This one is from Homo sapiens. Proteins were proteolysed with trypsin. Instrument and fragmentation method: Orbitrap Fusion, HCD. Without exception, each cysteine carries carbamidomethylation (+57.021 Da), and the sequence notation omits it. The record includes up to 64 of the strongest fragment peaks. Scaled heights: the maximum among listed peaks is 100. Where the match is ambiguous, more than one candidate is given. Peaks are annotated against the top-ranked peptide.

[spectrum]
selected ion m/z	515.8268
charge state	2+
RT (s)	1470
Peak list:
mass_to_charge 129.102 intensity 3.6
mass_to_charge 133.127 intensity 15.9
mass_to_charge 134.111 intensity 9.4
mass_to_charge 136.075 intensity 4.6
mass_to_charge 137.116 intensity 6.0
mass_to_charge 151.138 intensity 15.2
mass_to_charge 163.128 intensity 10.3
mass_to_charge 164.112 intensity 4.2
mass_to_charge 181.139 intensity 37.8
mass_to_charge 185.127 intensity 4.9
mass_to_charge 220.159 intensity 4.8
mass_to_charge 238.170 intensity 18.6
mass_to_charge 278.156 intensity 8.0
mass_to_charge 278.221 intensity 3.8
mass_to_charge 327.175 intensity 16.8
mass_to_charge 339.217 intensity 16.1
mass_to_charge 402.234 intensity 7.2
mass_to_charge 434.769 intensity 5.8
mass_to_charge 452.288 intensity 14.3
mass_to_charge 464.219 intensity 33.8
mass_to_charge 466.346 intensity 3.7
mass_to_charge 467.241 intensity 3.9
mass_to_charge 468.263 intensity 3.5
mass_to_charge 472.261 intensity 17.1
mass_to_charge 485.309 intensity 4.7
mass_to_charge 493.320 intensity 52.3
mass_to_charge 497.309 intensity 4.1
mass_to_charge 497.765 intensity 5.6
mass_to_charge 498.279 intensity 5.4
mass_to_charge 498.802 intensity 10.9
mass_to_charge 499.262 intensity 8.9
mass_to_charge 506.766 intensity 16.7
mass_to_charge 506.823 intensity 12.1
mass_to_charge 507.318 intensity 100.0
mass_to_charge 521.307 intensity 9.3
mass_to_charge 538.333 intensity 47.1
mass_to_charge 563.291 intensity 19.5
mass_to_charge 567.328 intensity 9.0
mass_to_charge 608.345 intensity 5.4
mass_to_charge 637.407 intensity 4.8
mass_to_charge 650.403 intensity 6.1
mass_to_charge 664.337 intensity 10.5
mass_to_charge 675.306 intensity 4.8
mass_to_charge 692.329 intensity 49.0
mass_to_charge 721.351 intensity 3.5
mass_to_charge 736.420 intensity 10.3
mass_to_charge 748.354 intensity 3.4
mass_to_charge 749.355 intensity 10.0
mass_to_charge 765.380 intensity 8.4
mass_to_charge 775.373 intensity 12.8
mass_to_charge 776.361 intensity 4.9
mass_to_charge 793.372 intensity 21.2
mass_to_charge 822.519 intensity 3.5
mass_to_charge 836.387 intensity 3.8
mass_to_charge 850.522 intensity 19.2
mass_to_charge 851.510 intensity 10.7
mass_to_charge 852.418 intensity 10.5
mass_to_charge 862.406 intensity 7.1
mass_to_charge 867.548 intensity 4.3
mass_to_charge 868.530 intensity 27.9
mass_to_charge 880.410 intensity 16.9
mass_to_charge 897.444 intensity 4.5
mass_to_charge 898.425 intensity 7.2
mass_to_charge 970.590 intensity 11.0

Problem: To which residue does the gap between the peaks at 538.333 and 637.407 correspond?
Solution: Gap: 99.074 | Match: valine (V) | Residue mass: 99.068

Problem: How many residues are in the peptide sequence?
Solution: Length: 8 residues.

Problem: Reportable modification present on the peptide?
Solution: Yes, as follows: a heavy SILAC label on R1, a SILAC label on K2 and a heavy SILAC label on R8.

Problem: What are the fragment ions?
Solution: y1 +R[+6.0201] = 181.139; y4 +VVN = 493.320; y5 +D = 608.345; y7 +K[+4.0251]Q = 868.530; y7++ = 434.769; b4 = 538.333; b5 +V = 637.407; b7 +VN = 850.522; y1-H2O = 163.128; y1-NH3 = 164.112; y2-NH3 = 278.156; y7-NH3 = 851.510; b2-NH3 = 278.221; b4-NH3 = 521.307; a7 = 822.519; prec-H2O++ = 506.823; prec-NH3++ = 507.318

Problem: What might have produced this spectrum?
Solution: R[+6.0201]K[+4.0251]QDVVNR[+6.0201]
Confidence: secure

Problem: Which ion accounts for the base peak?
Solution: The peak at m/z 507.318 is the ion prec-NH3++, which here means the whole peptide after loss of ammonia.

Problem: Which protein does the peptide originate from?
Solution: MAP7 domain-containing protein 3 (MAP7D3, Q8IWC1), residues 35 to 42.